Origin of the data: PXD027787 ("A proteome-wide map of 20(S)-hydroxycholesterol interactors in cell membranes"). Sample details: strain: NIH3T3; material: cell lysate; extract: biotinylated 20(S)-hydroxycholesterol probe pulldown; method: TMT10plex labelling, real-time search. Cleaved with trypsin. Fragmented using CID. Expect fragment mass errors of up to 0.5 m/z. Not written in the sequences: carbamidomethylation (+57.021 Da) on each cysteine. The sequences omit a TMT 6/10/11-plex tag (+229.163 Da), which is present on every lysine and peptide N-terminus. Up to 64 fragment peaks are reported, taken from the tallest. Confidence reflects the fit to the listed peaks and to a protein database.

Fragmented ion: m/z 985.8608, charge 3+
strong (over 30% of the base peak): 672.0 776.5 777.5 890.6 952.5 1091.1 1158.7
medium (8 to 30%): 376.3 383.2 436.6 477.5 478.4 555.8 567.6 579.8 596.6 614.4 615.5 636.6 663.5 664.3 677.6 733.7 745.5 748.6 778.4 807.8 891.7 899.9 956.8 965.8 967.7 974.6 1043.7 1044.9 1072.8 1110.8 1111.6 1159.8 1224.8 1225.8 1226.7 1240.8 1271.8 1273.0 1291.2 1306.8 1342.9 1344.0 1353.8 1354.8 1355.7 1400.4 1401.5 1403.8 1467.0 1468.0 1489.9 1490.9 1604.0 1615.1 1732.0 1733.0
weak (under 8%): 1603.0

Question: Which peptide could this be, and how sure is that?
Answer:
1. DFGNIPGIDLAFIENGYIYHTK | 0.99

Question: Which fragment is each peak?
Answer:
776.5 b5
777.5 y4
952.5 b16++
890.6 y5
1158.7 b9
672.0 b11++
663.5 b4
778.4 y4 isotope
1353.8 y9
1354.8 y9 isotope
1159.8 b9 isotope
899.9 y13++
1342.9 b11
1224.8 y8
1271.8 b10
636.6 b10++
1110.8 y7
614.4 y3
477.5 y2
1344.0 b11 isotope
1043.7 b8
891.7 y5 isotope
745.5 b12++
748.6 a5
1489.9 b12
664.3 b4 isotope
1468.0 y10 isotope
807.8 y11++
677.6 y9++
1490.9 b12 isotope
1467.0 y10
376.3 y1
1732.0 b14
596.6 y3-H2O
1603.0 b13

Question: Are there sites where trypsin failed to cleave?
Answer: It has none.

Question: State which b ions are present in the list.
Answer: b4, b5, b8, b9, b10, b11, b12, b13, b14 and b16.

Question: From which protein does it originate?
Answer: Endoplasmic reticulum metallopeptidase 1 (Ermp1, Q3UVK0), residues 329 to 350.